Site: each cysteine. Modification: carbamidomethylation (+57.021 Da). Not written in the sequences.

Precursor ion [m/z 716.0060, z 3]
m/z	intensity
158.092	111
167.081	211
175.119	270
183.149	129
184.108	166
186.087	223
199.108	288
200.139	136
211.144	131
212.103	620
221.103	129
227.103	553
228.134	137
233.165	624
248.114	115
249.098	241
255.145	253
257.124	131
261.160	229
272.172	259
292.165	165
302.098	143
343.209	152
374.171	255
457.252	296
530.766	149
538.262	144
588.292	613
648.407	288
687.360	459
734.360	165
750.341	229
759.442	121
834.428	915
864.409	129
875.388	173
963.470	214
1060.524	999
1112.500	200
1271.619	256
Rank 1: FLDDAGQQPNPEFVMNAPR
Confidence in the match: 99%
Modifications: none | Elemental formula: C94H140N26O30S | Monoisotopic mass: 2144.9949 Da | Precursor error: +0.6 ppm | Matched intensity: 76% | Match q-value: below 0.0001 | Protein match: 3-isopropylmalate dehydratase small subunit (leuD, B6ELJ7) | Position in protein: 48-66 | Observed mass: 2144.996 Da | Order taken from the database: F1-L2, D3-Q8, P9-N10
Fragment annotation: [(158.092, "y1-NH3"), (175.119, "y1"), (184.108, "PN-CO internal"), (186.087, "GQ internal"), (199.108, "PE-CO internal"), (212.103, "PN internal"), (227.103, "PE internal"), (233.165, "a2"), (255.145, "y2-NH3"), (257.124, "QQ internal"), (261.160, "b2"), (272.172, "y2"), (302.098, "DDA internal"), (343.209, "y3"), (374.171, "PEF internal"), (457.252, "y4"), (530.766, "y9 2+"), (588.292, "y5"), (687.360, "y6"), (834.428, "y7"), (875.388, "b8"), (963.470, "y8"), (1060.524, "y9"), (1271.619, "y11")]

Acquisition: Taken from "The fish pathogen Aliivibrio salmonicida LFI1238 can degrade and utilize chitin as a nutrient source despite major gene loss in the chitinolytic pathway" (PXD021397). Taxonomy: Aliivibrio salmonicida LFI1238. Conditions of this sample: strain: LFI1238; medium: minimal medium with 1% beta-chitin as sole carbon source; time: mid-exponential phase. Proteins were digested with trypsin. Spectra were acquired by HCD fragmentation; the instrument was Q Exactive.